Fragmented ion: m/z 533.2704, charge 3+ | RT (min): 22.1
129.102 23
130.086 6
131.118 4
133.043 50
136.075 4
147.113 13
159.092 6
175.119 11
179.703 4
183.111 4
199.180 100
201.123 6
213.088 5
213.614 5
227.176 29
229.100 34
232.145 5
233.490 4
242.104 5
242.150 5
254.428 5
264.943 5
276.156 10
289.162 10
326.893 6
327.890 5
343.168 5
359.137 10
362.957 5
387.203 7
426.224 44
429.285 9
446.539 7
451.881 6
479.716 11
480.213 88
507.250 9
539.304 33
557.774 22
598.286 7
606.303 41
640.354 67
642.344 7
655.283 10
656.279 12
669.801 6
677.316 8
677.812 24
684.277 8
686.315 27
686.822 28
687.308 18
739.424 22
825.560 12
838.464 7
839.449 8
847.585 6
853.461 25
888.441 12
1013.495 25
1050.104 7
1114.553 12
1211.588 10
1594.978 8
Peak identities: y1 (175.119), y2 (289.162), y3 (426.224), y3^2 (213.614), y4 (539.304), y5 (640.354), y6 (739.424), y7 (853.461), y8 (1013.495), y8^2 (507.250), y9 (1114.553), y9^2 (557.774), y10 (1211.588), y10^2 (606.303), y11^2 (686.315), b2 (227.176), b3 (387.203), y11-18^2 (677.316), y11-17^2 (677.812), a2 (199.180), internal VT-18 (183.111), internal VT (201.123), internal C(cam)PT (359.137), imm(C(cam)) (133.043), y11^2 13C (686.822)
Match: LIC(cam)PTC(cam)NVTIHNR
Estimated probability: 0.99
Chemical formula: C66H112N22O20S2
Calculated mass: 1596.7865 Da
Explained intensity: 61%
Taxon: Homo sapiens
Precursor neutral mass: 1596.789 Da
Residues whose order the peaks leave open: none

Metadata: Sample species: Homo sapiens. Sample conditions: run type: fraction series; strain: Hep3B; material: cells; health: hepatocellular carcinoma; method: Q Exactive, data-dependent LC-MS/MS; fraction: fraction 12. Fragmentation technique: HCD.